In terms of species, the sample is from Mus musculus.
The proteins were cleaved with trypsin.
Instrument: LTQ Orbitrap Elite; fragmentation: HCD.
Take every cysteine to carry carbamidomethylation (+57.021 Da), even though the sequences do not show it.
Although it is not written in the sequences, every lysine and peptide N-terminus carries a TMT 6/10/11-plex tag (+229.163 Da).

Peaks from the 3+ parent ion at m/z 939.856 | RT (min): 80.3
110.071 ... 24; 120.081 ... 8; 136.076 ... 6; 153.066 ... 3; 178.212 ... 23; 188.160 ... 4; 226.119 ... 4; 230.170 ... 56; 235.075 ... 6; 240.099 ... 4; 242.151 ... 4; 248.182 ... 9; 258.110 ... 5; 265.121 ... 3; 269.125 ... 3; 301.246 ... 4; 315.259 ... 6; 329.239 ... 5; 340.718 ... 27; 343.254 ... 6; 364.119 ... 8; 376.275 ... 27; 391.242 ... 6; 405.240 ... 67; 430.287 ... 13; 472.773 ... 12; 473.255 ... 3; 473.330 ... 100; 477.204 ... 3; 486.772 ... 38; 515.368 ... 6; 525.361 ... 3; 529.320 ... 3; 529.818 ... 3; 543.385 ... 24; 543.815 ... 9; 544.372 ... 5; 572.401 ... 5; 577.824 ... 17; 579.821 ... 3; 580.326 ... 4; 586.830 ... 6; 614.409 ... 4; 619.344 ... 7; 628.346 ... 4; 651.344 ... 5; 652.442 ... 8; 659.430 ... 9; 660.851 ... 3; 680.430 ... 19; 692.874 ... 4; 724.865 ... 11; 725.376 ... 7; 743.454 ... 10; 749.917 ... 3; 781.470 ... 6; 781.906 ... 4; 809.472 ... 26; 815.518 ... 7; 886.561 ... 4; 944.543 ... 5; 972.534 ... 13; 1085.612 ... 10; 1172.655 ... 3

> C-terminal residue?
Residue: lysine (K).

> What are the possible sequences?
LSLHEYLSM[+15.9949]ELLQEAGVSVPK (prob. 0.99)

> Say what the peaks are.
376.275 is y1 | 473.330 is y2 | 572.401 is y3 | 659.430 is y4 | 815.518 is y6 | 886.561 is y7 | 343.254 is b1 | 430.287 is b2 | 680.430 is b4 | 340.718 is b4^2 | 809.472 is b5 | 405.240 is b5^2 | 972.534 is b6 | 486.772 is b6^2 | 1085.612 is b7 | 1172.655 is b8 | 586.830 is b8^2 | 724.865 is b10^2 | 525.361 is b3-H2O | 577.824 is b8-H2O^2 | 651.344 is b9-H2O^2 | 315.259 is a1 | 944.543 is a6 | 235.075 is SM[+15.9949] internal | 240.099 is QE-H2O internal | 242.151 is LQ internal | 258.110 is QE internal | 364.119 is SM[+15.9949]E internal | 477.204 is LSM[+15.9949]E internal | 110.071 is immonium H | 136.076 is immonium Y | 230.170 is tag ion

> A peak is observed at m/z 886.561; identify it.
The peak at m/z 886.561 comes from y7, that is, the last 7 residues (AGVSVPK), charge 1+.